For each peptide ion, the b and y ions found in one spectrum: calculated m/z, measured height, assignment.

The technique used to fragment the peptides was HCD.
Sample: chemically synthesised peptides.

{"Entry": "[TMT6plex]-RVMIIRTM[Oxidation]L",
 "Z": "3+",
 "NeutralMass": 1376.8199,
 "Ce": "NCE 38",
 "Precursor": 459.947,
 "mz_array": [132.10,193.64,243.17,279.14,308.69,365.24,421.78,485.34,499.83,536.29,550.35,616.38,649.37,729.46,762.45,842.55,893.49],
 "intensity_array": [44,88,15,4,33,69,100,4,12,23,10,8,33,15,17,8,6],
 "ion": ["y1","b1 2+","b2 2+","y2","b3 2+","b4 2+","b5 2+","b2","b6 2+","y4","b7 2+","b3","y5","b4","y6","b5","y7"]}

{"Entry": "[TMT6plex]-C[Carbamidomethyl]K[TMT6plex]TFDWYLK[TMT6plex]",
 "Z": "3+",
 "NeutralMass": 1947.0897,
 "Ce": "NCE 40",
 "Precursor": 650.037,
 "mz_array": [374.23,376.28,390.20,424.76,489.36,498.29,555.80,648.84,652.42,730.38,779.96,786.92,838.50,848.51,1100.60,1110.60,1201.65,1296.68,1459.74,1572.83],
 "intensity_array": [5,46,9,7,39,6,100,16,20,15,3,3,30,2,3,17,4,4,2,1],
 "ion": ["b2 2+","y1","b1","b3 2+","y2","b4 2+","b5 2+","b6 2+","y3","b7 2+","y8 2+","b8 2+","y4","b3","y6","b5","y7","b6","b7","b8"]}

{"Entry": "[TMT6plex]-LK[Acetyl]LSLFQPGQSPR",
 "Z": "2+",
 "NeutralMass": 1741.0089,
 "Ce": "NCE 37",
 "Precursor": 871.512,
 "mz_array": [175.12,272.17,343.25,359.20,487.26,513.36,544.28,626.44,641.34,713.48,769.40,826.56,916.46,973.63,1029.55,1101.69,1116.58,1229.66],
 "intensity_array": [19,41,96,12,5,100,3,37,45,30,9,22,9,12,4,8,7,6],
 "ion": ["y1","y2","b1","y3","y4","b2","y5","b3","y6","b4","y7","b5","y8","b6","y9","b7","y10","y11"]}

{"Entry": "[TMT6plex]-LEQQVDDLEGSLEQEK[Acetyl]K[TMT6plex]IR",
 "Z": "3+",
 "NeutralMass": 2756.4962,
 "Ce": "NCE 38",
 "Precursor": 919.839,
 "mz_array": [175.12,288.20,323.23,343.25,408.29,472.30,472.81,536.84,600.36,601.36,645.46,657.90,701.42,728.41,729.93,794.45,815.57,827.48,850.99,908.50,942.51,944.61,966.02,1015.55,1057.54,1072.67,1079.58,1143.61,1170.62,1201.71,1208.13,1292.20,1299.66,1314.79,1356.68,1401.83,1443.72,1458.85,1587.89],
 "intensity_array": [84,19,7,89,40,100,5,46,67,36,12,10,19,81,48,11,18,36,42,31,45,12,8,5,88,20,3,5,16,22,5,13,13,7,5,4,5,14,6],
 "ion": ["y1","y2","y3 2+","b1","y4 2+","b2","y5 2+","y6 2+","b3","y7 2+","y3","y8 2+","y9 2+","b4","y10 2+","y11 2+","y4","b5","y12 2+","y13 2+","b6","y5","y14 2+","y15 2+","b7","y6","y16 2+","y17 2+","b8","y7","y18 2+","b18 2+","b9","y8","b10","y9","b11","y10","y11"]}

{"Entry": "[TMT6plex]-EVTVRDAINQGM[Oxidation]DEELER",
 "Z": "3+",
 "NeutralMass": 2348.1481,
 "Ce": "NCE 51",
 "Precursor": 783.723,
 "mz_array": [175.12,304.16,359.21,407.75,417.25,458.28,465.27,500.78,546.29,557.33,559.33,614.35,658.40,675.33,678.38,706.89,790.36,929.53,1227.69],
 "intensity_array": [100,14,62,7,27,41,27,7,15,10,53,15,18,22,4,4,7,4,2],
 "ion": ["y1","y2","b1","b5 2+","y3","b2","b6 2+","b7 2+","y4","b8 2+","b3","b9 2+","b4","y5","b10 2+","b11 2+","y6","b6","b9"]}

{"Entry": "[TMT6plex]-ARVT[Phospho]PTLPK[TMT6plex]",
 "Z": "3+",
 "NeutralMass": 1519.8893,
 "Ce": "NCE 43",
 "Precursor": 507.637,
 "mz_array": [229.16,237.17,278.69,301.21,376.28,457.31,473.33,556.38,573.32,586.41,687.46,784.51],
 "intensity_array": [64,11,5,4,34,4,100,1,1,7,3,8],
 "ion": ["b2 2+","y2 2+","b3 2+","b1","y1","b2","y2","b3","b8 2+","y3","y4","y5"]}

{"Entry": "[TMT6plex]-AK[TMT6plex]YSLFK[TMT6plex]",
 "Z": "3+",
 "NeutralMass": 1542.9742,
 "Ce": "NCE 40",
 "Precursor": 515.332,
 "mz_array": [301.21,329.74,376.28,411.27,454.78,511.33,523.34,584.86,622.39,636.43,723.46,821.53,886.52,908.56,1021.64,1168.71],
 "intensity_array": [40,33,100,24,87,43,87,23,28,47,67,10,41,17,12,6],
 "ion": ["b1","b2 2+","y1","b3 2+","b4 2+","b5 2+","y2","b6 2+","y6 2+","y3","y4","b3","y5","b4","b5","b6"]}

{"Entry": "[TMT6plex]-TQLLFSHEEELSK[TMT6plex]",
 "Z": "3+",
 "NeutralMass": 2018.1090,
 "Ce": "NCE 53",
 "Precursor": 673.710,
 "mz_array": [331.22,376.28,459.28,463.31,572.36,576.39,685.44,705.43,832.51,834.48,919.55],
 "intensity_array": [37,18,100,19,73,7,36,2,10,1,4],
 "ion": ["b1","y1","b2","y2","b3","y3","b4","y4","b5","y5","b6"]}

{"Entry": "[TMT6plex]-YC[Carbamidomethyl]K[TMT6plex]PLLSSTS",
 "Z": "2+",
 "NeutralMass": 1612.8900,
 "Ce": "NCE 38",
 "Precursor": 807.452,
 "mz_array": [207.10,294.13,393.23,553.26,560.83,617.38,660.89,704.41,754.93,910.52,1007.57,1061.64,1120.66,1221.67,1233.74],
 "intensity_array": [7,3,18,15,100,67,49,32,11,10,2,5,8,7,2],
 "ion": ["y2","y3","b1","b2","b5 2+","b6 2+","b7 2+","b8 2+","b9 2+","b3","b4","y8","b5","y9","b6"]}

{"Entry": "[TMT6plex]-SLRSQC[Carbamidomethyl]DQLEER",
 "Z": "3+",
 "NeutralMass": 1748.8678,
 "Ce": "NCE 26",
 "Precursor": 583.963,
 "mz_array": [175.12,293.70,304.16,337.21,401.24,430.29,433.20,481.26,538.77,602.80,659.34,674.35,723.86,788.39,949.40,1164.49],
 "intensity_array": [26,4,85,3,2,1,2,2,68,9,9,23,100,27,3,1],
 "ion": ["y1","b3 2+","y2","b4 2+","b5 2+","b2","y3","b6 2+","b7 2+","b8 2+","b9 2+","y5","b10 2+","b11 2+","y7","y9"]}

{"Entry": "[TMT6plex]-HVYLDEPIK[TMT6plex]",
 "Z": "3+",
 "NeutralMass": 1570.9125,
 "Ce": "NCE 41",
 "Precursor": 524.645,
 "mz_array": [184.12,233.65,293.71,315.18,367.23,371.73,376.28,429.24,466.30,489.36,586.41,629.36,715.46,742.44,830.48,857.47,986.51],
 "intensity_array": [3,5,12,9,100,1,99,6,99,53,57,43,4,5,5,21,2],
 "ion": ["b1 2+","b2 2+","y3 2+","b3 2+","b1","b4 2+","y1","b5 2+","b2","y2","y3","b3","y4","b4","y5","b5","b6"]}